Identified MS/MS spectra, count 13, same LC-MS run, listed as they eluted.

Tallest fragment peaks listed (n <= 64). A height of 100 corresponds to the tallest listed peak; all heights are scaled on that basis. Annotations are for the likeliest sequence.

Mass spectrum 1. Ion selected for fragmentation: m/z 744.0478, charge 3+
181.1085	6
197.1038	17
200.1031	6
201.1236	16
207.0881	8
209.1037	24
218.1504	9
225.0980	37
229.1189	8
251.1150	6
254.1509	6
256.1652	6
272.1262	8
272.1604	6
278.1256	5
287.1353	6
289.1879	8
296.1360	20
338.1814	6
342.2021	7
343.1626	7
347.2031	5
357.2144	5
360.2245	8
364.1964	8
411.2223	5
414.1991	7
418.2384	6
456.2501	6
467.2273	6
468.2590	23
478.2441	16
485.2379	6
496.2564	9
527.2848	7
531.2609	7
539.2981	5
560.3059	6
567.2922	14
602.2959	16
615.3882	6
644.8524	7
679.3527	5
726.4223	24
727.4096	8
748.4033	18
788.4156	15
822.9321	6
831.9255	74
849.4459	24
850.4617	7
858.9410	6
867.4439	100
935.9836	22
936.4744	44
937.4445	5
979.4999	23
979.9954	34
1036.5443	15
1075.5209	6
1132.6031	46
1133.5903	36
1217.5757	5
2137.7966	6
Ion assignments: 347.2031 y3, 418.2384 y4, 748.4033 y8, 849.4459 y9, 1132.6031 y12, 644.8524 y13²⁺, 788.4156 y16²⁺, 831.9255 y17²⁺, 867.4439 y18²⁺, 935.9836 y19²⁺, 979.4999 y20²⁺, 272.1604 b3, 496.2564 b5, 567.2922 b6, 822.9321 y17-H2O²⁺, 858.9410 y18-NH3²⁺, 254.1509 b3-H2O, 478.2441 b5-H2O, 468.2590 a5, 539.2981 a6, 181.1085 internal HA-CO, 197.1038 internal SH-CO, 201.1236 internal LS, 207.0881 internal SH-H2O, 209.1037 internal HA, 225.0980 internal SH, 278.1256 internal SHA-H2O, 296.1360 internal SHA, 338.1814 internal LSH, 979.9954 y20²⁺ M+1
First choice: SALSHASGTERPSVTGSSVAATR as its M+1 isotope
Probability correct: 98%
Explained intensity: 65% | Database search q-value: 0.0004 | Protein: TOG domain-containing protein (LMXM_29_1760, E9B0U8) | Protein positions: 592-614 | Neutral mass: 2229.122 Da (M+1 peak)

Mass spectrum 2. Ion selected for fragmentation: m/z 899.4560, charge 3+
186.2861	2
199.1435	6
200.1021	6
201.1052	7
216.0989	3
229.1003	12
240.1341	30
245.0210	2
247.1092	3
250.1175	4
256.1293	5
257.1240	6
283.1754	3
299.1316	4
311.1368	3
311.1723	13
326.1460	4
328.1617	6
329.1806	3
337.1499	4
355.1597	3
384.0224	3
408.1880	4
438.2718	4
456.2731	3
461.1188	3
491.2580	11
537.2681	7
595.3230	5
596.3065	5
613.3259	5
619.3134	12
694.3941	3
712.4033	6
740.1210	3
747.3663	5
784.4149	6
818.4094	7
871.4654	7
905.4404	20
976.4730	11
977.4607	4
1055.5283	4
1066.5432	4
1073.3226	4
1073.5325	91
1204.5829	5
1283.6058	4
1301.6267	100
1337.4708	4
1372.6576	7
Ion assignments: 491.2580 y5, 619.3134 y6, 747.3663 y7, 818.4094 y8, 905.4404 y9, 976.4730 y10, 1073.5325 y11, 537.2681 y11²⁺, 1204.5829 y12, 1301.6267 y13, 1372.6576 y14, 199.1435 b2, 613.3259 b6, 712.4033 b7, 1055.5283 y11-H2O, 1283.6058 y13-H2O, 595.3230 b6-H2O, 596.3065 b6-NH3, 694.3941 b7-H2O, 1066.5432 b11-H2O, 200.1021 internal AQ, 201.1052 internal PM-CO, 216.0989 internal QS, 229.1003 internal PM, 240.1341 internal PAA, 256.1293 internal PAS, 257.1240 internal QQ, 311.1723 internal PAAA, 328.1617 internal AQQ
First choice: VVAQQSVSPSTPAAAPMPASAQQGSATR as its M+1 isotope
Probability correct: 90%
Explained intensity: 83% | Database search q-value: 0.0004 | Protein: Chorein N-terminal domain-containing protein (LMXM_16_0780, E9AQN7) | Protein positions: 2399-2426 | Neutral mass: 2695.346 Da (M+1 peak)

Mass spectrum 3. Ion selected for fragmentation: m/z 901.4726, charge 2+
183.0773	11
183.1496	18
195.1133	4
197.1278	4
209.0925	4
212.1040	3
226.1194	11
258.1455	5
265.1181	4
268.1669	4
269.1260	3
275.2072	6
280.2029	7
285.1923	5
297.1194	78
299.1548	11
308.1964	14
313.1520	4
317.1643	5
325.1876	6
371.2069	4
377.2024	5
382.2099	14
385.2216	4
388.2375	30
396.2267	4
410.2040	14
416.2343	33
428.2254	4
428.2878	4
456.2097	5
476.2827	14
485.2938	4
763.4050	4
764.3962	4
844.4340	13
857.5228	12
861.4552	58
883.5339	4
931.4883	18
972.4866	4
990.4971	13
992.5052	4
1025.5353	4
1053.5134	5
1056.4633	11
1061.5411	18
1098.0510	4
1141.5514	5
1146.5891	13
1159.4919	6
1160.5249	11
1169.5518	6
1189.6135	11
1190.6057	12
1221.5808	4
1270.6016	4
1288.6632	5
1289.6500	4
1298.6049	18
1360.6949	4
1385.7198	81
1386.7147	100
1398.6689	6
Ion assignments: 388.2375 y3, 764.3962 y7, 861.4552 y8, 990.4971 y9, 1061.5411 y10, 1189.6135 y11, 1288.6632 y12, 1385.7198 y13, 317.1643 b3, 416.2343 b4, 371.2069 y3-NH3, 428.2254 y4-NH3, 844.4340 y8-NH3, 972.4866 y9-H2O, 299.1548 b3-H2O, 325.1876 internal PVQ, 396.2267 internal PVQA, 1386.7147 y13 M+1
First choice: KGMVPVQAEPGYVGVNR as its M+1 isotope
Probability correct: 99%
Explained intensity: 50% | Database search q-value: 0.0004 | Protein: Flagellar radial spoke protein (LMXM_13_0430, E9AP67) | Protein positions: 216-232 | Neutral mass: 1800.931 Da (M+1 peak)

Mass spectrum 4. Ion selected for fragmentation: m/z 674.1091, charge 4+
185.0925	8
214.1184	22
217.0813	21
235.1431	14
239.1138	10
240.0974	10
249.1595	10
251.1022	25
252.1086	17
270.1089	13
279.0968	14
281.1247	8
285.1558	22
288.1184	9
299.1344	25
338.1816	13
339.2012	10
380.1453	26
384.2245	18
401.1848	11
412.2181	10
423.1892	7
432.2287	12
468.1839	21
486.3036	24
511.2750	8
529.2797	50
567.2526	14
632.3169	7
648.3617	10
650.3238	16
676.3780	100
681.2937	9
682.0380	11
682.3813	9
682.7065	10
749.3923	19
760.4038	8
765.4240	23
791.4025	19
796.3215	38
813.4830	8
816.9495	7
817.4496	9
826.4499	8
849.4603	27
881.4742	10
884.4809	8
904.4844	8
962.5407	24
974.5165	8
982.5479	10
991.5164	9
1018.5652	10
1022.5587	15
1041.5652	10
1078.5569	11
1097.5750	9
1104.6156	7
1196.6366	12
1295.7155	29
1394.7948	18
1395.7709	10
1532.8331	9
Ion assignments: 432.2287 y4, 529.2797 y5, 826.4499 y8, 982.5479 y9, 1097.5750 y10, 1196.6366 y11, 1295.7155 y12, 648.3617 y12²⁺, 1394.7948 y13, 816.9495 y15²⁺, 1022.5587 y19²⁺, 682.0380 y19³⁺, 817.4496 y15²⁺ M+1
First choice: VATDYVPSNITHVVVDRPSLPPGMK as its M+1 isotope
Probability correct: 85%
Explained intensity: 20% | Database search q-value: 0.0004 | Protein: Pescadillo homolog (LMXM_04_0810, E9AK64) | Protein positions: 349-373 | Neutral mass: 2692.407 Da (M+1 peak)

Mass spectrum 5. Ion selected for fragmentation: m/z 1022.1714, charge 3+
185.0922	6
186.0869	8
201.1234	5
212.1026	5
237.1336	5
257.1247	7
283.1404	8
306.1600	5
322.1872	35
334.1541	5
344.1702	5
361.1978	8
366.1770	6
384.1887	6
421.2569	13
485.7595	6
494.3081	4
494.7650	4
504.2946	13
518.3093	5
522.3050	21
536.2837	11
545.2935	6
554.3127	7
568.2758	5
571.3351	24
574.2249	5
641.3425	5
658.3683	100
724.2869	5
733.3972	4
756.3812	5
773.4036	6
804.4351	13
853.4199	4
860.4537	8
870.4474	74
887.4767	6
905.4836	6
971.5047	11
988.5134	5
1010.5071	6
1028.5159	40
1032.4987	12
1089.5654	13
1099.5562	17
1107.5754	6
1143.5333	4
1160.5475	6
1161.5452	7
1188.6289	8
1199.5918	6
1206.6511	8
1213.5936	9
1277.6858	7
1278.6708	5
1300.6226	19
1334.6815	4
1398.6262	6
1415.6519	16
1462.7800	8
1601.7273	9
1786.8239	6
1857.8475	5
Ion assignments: 361.1978 y2, 571.3351 y4, 658.3683 y5, 773.4036 y6, 870.4474 y7, 971.5047 y8, 1028.5159 y9, 1099.5562 y10, 1213.5936 y11, 1300.6226 y12, 1415.6519 y13, 1601.7273 y14, 1786.8239 y16, 1857.8475 y17, 322.1872 b3, 421.2569 b4, 522.3050 b5, 733.3972 b7, 804.4351 b8, 905.4836 b9, 1107.5754 b11, 1206.6511 b12, 1277.6858 b13, 1462.7800 b15, 344.1702 y2-NH3, 554.3127 y4-NH3, 641.3425 y5-NH3, 853.4199 y7-NH3, 1010.5071 y9-H2O, 1398.6262 y13-NH3, 504.2946 b5-H2O, 887.4767 b9-H2O, 988.5134 b10-H2O, 494.7650 b10-H2O²⁺, 1089.5654 b11-H2O, 545.2935 b11-H2O²⁺, 1188.6289 b12-H2O, 494.3081 a5, 185.0922 internal SP, 186.0869 internal NA, 201.1234 internal VT, 212.1026 internal PN, 237.1336 internal HV, 257.1247 internal AGQ, 283.1404 internal PNA, 384.1887 internal TPNA
First choice: IAHVTPNATTTVAGQWDSNAGTPDSPLWR as its M+1 isotope
Probability correct: 99%
Explained intensity: 85% | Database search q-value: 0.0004 | Protein: Calpain (LMXM_21_0120, E9AUX8) | Protein positions: 1183-1211 | Neutral mass: 3063.492 Da (M+1 peak)

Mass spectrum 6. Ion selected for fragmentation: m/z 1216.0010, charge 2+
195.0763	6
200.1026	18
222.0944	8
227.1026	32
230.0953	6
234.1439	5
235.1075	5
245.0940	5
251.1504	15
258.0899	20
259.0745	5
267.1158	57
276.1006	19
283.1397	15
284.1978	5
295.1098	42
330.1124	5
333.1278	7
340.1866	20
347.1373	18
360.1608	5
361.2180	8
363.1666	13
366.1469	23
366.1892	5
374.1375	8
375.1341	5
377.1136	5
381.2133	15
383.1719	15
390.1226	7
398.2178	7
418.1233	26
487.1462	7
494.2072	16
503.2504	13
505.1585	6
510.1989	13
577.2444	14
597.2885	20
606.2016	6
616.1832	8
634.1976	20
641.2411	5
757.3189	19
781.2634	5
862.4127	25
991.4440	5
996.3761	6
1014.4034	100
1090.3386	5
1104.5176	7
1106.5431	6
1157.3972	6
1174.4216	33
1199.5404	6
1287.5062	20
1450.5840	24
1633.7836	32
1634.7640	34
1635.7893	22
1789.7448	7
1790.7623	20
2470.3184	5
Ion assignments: 234.1439 y2, 381.2133 y3, 597.2885 y5, 757.3189 y6, 1014.4034 y8, 1174.4216 y9, 1287.5062 y10, 1450.5840 y11, 1789.7448 y14, 295.1098 b2, 366.1469 b3, 494.2072 b4, 641.2411 b5, 996.3761 y8-H2O, 1157.3972 y9-NH3, 577.2444 b5-CH4SO, 267.1158 a2, 200.1026 internal AQ, 227.1026 internal PE, 230.0953 internal C(cam)P-CO, 235.1075 internal YA, 245.0940 internal M(ox)P, 258.0899 internal C(cam)P, 276.1006 internal QM(ox), 340.1866 internal PEI, 347.1373 internal AQM(ox), 363.1666 internal YAQ, 374.1375 internal M(ox)PE, 377.1136 internal C(cam)SE, 418.1233 internal C(cam)PC(cam), 503.2504 internal PEIY, 510.1989 internal YAQM(ox), 634.1976 internal PC(cam)C(cam)SE, 781.2634 internal PC(cam)C(cam)SEF, 1790.7623 y14 M+1
First choice: MYAQM(ox)PEIYLC(cam)PC(cam)C(cam)SEFSK as its M+1 isotope
Probability correct: 99%
Explained intensity: 70% | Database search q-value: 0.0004 | Protein: C2 domain-containing protein (LMXM_14_1440, E9APZ2) | Protein positions: 1-19 | Neutral mass: 2429.987 Da (M+1 peak)

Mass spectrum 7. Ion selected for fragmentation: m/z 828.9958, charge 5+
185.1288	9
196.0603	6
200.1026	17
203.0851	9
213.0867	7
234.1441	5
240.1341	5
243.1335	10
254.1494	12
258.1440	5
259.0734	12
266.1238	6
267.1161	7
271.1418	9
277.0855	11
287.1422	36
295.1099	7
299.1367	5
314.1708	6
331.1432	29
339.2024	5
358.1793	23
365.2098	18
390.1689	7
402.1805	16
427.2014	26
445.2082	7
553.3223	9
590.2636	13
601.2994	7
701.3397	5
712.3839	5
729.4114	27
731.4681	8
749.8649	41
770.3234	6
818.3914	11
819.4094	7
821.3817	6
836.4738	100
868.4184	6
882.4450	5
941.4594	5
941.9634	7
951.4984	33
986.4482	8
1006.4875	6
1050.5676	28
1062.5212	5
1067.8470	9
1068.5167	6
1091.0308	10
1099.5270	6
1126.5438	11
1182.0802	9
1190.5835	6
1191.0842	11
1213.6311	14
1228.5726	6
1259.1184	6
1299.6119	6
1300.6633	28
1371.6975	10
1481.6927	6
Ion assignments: 729.4114 y6, 365.2098 y6²⁺, 601.2994 y10²⁺, 701.3397 y12²⁺, 749.8649 y13²⁺, 818.3914 y14²⁺, 941.4594 y16²⁺, 1062.5212 y18²⁺, 1091.0308 y19²⁺, 1190.5835 y21²⁺, 1259.1184 y22²⁺, 203.0851 b2, 331.1432 b3, 402.1805 b4, 712.3839 y6-NH3, 1481.6927 y13-NH3, 1182.0802 y21-NH3²⁺, 271.1418 internal AQA, 314.1708 internal ALE, 390.1689 internal LEM(ox), 941.9634 y16²⁺ M+1, 1191.0842 y21²⁺ M+1
First choice: MAQALEM(ox)FGPTEDALHQAGIEFVHPAEEVEDGNLNRR as its M+3 isotope
Probability correct: 90%
Explained intensity: 32% | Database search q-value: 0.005 | Neutral mass: 4139.943 Da (M+3 peak)

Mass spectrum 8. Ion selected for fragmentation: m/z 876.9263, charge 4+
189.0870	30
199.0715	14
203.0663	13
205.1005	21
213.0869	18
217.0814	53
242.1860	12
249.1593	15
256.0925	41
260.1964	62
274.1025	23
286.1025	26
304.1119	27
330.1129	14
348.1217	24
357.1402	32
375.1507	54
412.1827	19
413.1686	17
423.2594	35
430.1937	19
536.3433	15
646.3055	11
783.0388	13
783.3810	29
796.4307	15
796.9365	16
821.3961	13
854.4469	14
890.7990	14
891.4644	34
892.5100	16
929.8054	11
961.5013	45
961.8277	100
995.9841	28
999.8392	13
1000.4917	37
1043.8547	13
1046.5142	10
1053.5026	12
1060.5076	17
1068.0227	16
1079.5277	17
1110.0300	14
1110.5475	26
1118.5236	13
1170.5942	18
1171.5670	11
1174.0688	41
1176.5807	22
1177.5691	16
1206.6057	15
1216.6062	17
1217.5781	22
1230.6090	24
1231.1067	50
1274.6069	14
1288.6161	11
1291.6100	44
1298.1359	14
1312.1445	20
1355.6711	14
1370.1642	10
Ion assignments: 260.1964 y2, 423.2594 y3, 536.3433 y4, 892.5100 y7, 796.4307 y13²⁺, 890.7990 y23³⁺, 999.8392 y26³⁺, 274.1025 b3, 375.1507 b4, 242.1860 y2-H2O, 256.0925 b3-H2O, 357.1402 b4-H2O, 286.1025 internal SDT-H2O, 304.1119 internal SDT, 330.1129 internal DTM-H2O, 348.1217 internal DTM, 796.9365 y13²⁺ M+1
First choice: ASDTMDPDAATHAQRLDDVSRELDEVQLYLK as its M+2 isotope
Probability correct: 85%
Explained intensity: 29% | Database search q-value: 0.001 | Protein: Paraflagellar rod protein (LMXM_07_0310, E9AL41) | Protein positions: 604-634 | Neutral mass: 3503.676 Da (M+2 peak)

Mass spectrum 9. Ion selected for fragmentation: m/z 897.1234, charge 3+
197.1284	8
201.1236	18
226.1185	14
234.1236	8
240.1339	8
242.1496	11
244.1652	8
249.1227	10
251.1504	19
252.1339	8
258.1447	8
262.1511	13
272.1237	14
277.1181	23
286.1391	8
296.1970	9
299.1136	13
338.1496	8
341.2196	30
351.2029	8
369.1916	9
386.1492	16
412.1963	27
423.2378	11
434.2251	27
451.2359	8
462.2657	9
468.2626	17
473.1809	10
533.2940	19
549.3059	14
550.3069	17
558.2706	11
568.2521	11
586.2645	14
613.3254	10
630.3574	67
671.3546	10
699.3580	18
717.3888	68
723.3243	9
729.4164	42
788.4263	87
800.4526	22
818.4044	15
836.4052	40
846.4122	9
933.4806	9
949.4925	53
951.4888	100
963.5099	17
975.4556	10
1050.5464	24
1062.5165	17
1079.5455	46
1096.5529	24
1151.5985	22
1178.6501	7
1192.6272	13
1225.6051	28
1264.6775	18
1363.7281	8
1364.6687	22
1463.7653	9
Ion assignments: 262.1511 y2, 462.2657 y4, 630.3574 y6, 717.3888 y7, 788.4263 y8, 951.4888 y9, 1079.5455 y10, 1192.6272 y11, 1364.6687 y13, 251.1504 b2, 723.3243 b6, 836.4052 b7, 949.4925 b8, 1096.5529 b9, 1225.6051 b10, 613.3254 y6-NH3, 933.4806 y9-H2O, 1062.5165 y10-NH3, 818.4044 b7-H2O, 201.1236 internal SL, 226.1185 internal PQ, 242.1496 internal LQ, 249.1227 internal FE-CO, 272.1237 internal VGD, 277.1181 internal FE, 286.1391 internal EVG, 386.1492 internal PQC(cam), 473.1809 internal PQC(cam)S, 586.2645 internal PQC(cam)SL
First choice: LHPQC(cam)SLLFEVGDLQYASPATVSR as its M+1 isotope
Probability correct: 99%
Explained intensity: 61% | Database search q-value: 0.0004 | Protein: Dynein heavy chain (LMXM_33_3880, E9B5I1) | Protein positions: 2333-2356 | Neutral mass: 2688.348 Da (M+1 peak)

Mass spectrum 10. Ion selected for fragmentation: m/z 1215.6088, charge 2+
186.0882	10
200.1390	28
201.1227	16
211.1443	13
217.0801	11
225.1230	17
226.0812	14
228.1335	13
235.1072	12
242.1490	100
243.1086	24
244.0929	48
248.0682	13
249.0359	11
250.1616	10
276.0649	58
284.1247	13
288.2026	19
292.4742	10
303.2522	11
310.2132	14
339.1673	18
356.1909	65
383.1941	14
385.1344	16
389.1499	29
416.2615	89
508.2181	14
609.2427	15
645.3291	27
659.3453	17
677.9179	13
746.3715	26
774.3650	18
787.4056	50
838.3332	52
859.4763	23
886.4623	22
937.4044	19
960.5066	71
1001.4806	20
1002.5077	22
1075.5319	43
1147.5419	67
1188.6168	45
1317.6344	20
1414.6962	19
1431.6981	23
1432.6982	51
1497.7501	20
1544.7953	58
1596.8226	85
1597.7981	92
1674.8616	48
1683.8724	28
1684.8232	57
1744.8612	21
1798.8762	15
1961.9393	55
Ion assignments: 288.2026 y2, 416.2615 y3, 645.3291 y5, 746.3715 y6, 960.5066 y8, 1075.5319 y9, 1188.6168 y10, 1431.6981 y12, 1544.7953 y13, 1744.8612 y15, 242.1490 b2, 356.1909 b3, 1414.6962 y12-NH3, 225.1230 b2-NH3, 339.1673 b3-NH3, 1432.6982 y12 M+1
First choice: LQNISEAELNELDTLTNDQLR as its M+1 isotope
Probability correct: 98%
Explained intensity: 37% | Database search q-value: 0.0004 | Protein: Proteasome regulatory ATPase subunit 5 (LMXM_22_0620, E9AVP4) | Protein positions: 26-46 | Neutral mass: 2429.203 Da (M+1 peak)

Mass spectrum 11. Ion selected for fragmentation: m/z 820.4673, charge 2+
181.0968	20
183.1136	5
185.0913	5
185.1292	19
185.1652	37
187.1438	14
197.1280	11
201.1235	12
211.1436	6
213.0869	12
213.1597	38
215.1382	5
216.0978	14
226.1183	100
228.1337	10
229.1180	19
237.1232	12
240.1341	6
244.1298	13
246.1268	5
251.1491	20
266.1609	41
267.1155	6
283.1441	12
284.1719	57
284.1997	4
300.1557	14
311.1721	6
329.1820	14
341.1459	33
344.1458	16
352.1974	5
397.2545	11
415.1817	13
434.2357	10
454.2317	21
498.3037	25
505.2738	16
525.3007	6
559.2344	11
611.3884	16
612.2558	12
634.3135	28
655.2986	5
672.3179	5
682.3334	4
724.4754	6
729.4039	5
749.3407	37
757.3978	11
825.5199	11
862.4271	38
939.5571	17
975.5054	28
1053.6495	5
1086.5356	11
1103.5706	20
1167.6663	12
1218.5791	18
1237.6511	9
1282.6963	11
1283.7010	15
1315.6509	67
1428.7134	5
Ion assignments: 284.1719 y2, 397.2545 y3, 498.3037 y4, 611.3884 y5, 724.4754 y6, 825.5199 y7, 939.5571 y8, 1167.6663 y10, 1282.6963 y11, 244.1298 b3, 266.1609 y2-H2O, 226.1183 b3-H2O, 454.2317 b5-H2O, 682.3334 b7-H2O, 300.1557 internal ALD, 311.1721 internal LNT-H2O, 329.1820 internal LNT, 344.1458 internal LDD, 352.1974 internal TIH, 415.1817 internal ALDD, 1283.7010 y11 M+1
First choice: ATALDDLNTLLTIHK as its M+1 isotope
Probability correct: 90%
Explained intensity: 39% | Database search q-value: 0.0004 | Protein: J domain-containing protein (LMXM_14_1330, E9APY1) | Protein positions: 103-117 | Neutral mass: 1638.920 Da (M+1 peak)

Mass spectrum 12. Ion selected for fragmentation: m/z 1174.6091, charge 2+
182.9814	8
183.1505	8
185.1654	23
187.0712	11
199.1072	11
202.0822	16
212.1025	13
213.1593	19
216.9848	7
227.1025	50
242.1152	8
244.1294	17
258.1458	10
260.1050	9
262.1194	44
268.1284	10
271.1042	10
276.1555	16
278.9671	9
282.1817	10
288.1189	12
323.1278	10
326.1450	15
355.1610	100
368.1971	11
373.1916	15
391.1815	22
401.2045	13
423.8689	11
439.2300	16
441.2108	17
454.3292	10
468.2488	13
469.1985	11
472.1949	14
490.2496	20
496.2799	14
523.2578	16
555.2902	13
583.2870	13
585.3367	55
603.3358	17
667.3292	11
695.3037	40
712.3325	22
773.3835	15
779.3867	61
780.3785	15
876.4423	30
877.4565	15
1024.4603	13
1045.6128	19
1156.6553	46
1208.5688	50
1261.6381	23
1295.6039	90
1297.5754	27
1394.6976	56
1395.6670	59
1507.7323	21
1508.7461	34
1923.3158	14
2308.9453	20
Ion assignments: 276.1555 y2, 391.1815 y3, 490.2496 y4, 603.3358 y5, 876.4423 y7, 1261.6381 y11, 213.1593 b2, 258.1458 y2-H2O, 185.1654 a2
First choice: VITSAGEETVVGQTVC(cam)LIVDEK as its M+1 isotope
Probability correct: 90%
Explained intensity: 13% | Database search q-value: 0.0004 | Protein: Dihydrolipoamide acetyltransferase component of pyruvate dehydrogenase complex (LMXM_36_2660, E9AT43) | Protein positions: 79-100 | Neutral mass: 2347.204 Da (M+1 peak)

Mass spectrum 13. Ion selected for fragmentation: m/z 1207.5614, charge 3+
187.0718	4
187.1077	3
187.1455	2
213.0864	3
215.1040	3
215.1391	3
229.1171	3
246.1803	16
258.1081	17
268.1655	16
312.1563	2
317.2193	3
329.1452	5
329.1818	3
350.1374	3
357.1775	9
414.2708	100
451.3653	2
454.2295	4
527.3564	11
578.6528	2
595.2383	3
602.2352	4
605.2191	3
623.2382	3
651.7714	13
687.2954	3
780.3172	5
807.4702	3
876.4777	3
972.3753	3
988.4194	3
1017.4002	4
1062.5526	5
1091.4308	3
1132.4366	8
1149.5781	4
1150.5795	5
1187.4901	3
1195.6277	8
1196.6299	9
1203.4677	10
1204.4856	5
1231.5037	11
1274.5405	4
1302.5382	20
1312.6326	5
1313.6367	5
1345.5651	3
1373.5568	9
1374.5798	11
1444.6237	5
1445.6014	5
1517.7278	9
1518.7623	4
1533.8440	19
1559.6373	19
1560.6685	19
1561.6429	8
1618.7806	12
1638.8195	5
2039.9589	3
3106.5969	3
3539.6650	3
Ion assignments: 246.1803 y2, 317.2193 y3, 414.2708 y4, 527.3564 y5, 876.4777 y8, 1062.5526 y10, 1149.5781 y11, 1312.6326 y12, 258.1081 b3, 329.1452 b4, 1017.4002 b10, 1132.4366 b11, 1203.4677 b12, 602.2352 b12²⁺, 1302.5382 b13, 651.7714 b13²⁺, 1373.5568 b14, 687.2954 b14²⁺, 1444.6237 b15, 1559.6373 b16, 780.3172 b16²⁺, 1274.5405 a13, 187.0718 internal AD, 187.1077 internal DV-CO, 187.1455 internal TI-CO, 215.1040 internal DV, 215.1391 internal TI, 229.1171 internal VE, 268.1655 internal PAV, 350.1374 internal GEY, 357.1775 internal DAVA, 1150.5795 y11 M+1, 1313.6367 y12 M+1
First choice: AADAGGEEC(cam)RDAVAADVETITGFYSGEGEYIPAVK as its M+2 isotope
Probability correct: 99%
Explained intensity: 65% | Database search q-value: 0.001 | Protein: Dynein heavy chain (LMXM_28_0610, E9AZM2) | Protein positions: 1260-1294 | Neutral mass: 3619.662 Da (M+2 peak)

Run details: Organism(s): Leishmania mexicana MHOM/GT/2001/U1103. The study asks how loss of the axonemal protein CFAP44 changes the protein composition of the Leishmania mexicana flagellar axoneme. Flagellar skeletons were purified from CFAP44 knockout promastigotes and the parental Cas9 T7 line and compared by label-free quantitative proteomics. Sample conditions: strain: MHOM/GT/2001/U1103 Cas9 T7; material: flagellar skeletons (axonemes) of promastigotes; genotype: parental (Cas9 T7); extract: detergent- and salt-insoluble flagellar skeleton fraction. Digestion: trypsin. MS/MS on Q Exactive, fragmentation by HCD.